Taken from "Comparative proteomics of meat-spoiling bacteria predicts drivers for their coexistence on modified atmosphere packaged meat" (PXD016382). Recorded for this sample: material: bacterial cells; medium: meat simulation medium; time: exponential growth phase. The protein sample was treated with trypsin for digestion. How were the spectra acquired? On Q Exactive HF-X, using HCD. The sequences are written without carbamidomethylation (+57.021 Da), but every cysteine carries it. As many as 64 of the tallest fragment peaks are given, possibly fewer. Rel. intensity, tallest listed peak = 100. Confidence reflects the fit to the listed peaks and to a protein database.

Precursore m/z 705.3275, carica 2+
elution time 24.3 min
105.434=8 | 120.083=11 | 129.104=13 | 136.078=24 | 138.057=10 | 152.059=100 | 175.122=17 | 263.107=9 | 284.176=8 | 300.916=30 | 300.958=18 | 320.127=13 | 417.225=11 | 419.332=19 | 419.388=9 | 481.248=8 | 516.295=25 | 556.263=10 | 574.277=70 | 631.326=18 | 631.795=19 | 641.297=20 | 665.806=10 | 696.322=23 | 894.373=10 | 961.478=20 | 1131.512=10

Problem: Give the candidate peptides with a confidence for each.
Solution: FN(+0.98)GESDKDVQNR
P(correct): 0.99
Other possibilities: none close

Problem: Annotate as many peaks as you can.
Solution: 120.083: F immonium, 175.122: y1, 263.107: b2, 320.127: b3, 417.225: y3, 481.248: y8^2+, 516.295: y4, 574.277: y10^2+, 631.326: y5, 631.795: y11^2+, 696.322: precursor-H2O^2+, 894.373: b8, 961.478: y8

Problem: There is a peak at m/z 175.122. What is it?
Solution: The ion y1 gives the peak at m/z 175.122; it corresponds to the last residue (R), charge 1+.

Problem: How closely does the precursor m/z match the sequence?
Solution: The calculated m/z is 705.3182, so the error is +13.2 ppm.

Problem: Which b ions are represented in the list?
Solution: b2, b3 and b8.

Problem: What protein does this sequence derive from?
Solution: Histidine phosphatase family protein (MX635_00610, A0AAW8R5M4, Carnobacterium divergens), residues 113 to 124 (other genes whose proteins hold it: 1).